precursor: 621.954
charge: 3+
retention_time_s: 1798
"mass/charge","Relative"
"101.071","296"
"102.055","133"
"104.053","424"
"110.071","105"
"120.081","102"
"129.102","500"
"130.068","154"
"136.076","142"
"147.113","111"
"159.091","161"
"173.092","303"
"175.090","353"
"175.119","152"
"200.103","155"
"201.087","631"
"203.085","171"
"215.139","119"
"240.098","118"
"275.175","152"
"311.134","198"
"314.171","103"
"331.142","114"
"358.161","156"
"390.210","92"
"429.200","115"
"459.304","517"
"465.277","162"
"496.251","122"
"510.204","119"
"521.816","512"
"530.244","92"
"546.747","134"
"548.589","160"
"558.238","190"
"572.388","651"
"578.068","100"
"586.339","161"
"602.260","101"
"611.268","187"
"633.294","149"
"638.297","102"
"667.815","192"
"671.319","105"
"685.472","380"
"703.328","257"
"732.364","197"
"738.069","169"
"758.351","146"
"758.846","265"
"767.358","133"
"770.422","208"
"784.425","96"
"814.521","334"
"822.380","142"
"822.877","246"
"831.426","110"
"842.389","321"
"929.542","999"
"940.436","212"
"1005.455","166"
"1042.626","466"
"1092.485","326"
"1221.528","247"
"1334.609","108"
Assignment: MAQQALESYGFKMCEK [99%]
Modified residues: none
Theoretical neutral mass: 1862.8365 Da
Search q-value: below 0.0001
Protein: Formate acetyltransferase (Amuc_1543, B2ULH7)
Species: Akkermansia muciniphila
Precursor neutral mass: 1862.840 Da
Fragment assignments: y1 = 147.113; y4 = 510.204; y5 = 638.297; y7 = 842.389; y8 = 1005.455; y9 = 1092.485; y9²⁺ = 546.747; y10 = 1221.528; y10²⁺ = 611.268; y11 = 1334.609; y11²⁺ = 667.815; y12²⁺ = 703.328; y13²⁺ = 767.358; b2 = 203.085; b3 = 331.142; b5 = 530.244; y1-H2O = 129.102; y2-NH3²⁺ = 130.068; y10-H2O²⁺ = 602.260; y13-H2O²⁺ = 758.351; y13-NH3²⁺ = 758.846; y14-H2O²⁺ = 822.380; y14-NH3²⁺ = 822.877; a2 = 175.090; imm Q = 101.071; imm E = 102.055; imm M = 104.053; imm F = 120.081; imm Y = 136.076
Looks chimeric with: AEIDEILGKVR, charge 2, m/z 621.86; its peaks: y1 = 175.119; b2 = 201.087; b3 = 314.171; b4 = 429.200; y4 = 459.304; b5 = 558.238; y5 = 572.388; y6 = 685.472; y8 = 929.542; y9 = 1042.626

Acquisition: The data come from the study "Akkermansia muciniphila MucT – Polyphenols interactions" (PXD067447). The sample material stems from Akkermansia muciniphila ATCC BAA-835. Recorded for this sample: strain: MucT (ATCC BAA-835); material: cells; medium: basal medium; treatment: vehicle control; time: 21 h. Enzyme: trypsin. Which instrument and fragmentation? Orbitrap Exploris 480 and HCD.